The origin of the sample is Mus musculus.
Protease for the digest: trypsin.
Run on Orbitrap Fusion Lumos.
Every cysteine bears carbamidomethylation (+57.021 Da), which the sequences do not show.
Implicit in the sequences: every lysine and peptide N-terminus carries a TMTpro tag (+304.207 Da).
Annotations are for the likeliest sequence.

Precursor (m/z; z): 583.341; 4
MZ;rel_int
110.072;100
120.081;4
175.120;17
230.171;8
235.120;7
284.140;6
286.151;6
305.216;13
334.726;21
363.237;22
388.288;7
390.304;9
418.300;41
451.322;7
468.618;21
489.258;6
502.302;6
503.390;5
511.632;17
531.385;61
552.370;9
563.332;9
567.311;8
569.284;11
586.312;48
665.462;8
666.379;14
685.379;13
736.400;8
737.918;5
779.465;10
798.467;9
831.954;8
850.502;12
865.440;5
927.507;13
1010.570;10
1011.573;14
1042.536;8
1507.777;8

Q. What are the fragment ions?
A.
mz,ion
175.120,y1
489.258,y3
586.312,y4
685.379,y5
798.467,y6
927.507,y7
1042.536,y8
737.918,y9^2
831.954,y11^2
418.300,b1
531.385,b2
334.726,b3^2
363.237,b4^2
468.618,b7^3
511.632,b8^3
286.151,y2-17
569.284,y4-17
390.304,a1
503.390,a2
284.140,internal-PW
736.400,internal-GMKD
110.072,imm(H)
305.216,cleaved tag

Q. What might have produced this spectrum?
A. LLHGMKDEIVPWQR, confident, 99%

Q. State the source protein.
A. Palmitoyl-protein thioesterase ABHD10, mitochondrial (Abhd10, Q6PE15), residues 234 to 247.

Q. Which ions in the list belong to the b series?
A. b1, b2, b3, b4, b7 and b8.

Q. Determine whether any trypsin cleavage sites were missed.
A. The number of missed sites is 1: after K6.

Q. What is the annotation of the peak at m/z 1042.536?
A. The m/z 1042.536 peak is y8, meaning the last 8 residues (DEIVPWQR), charge 1+.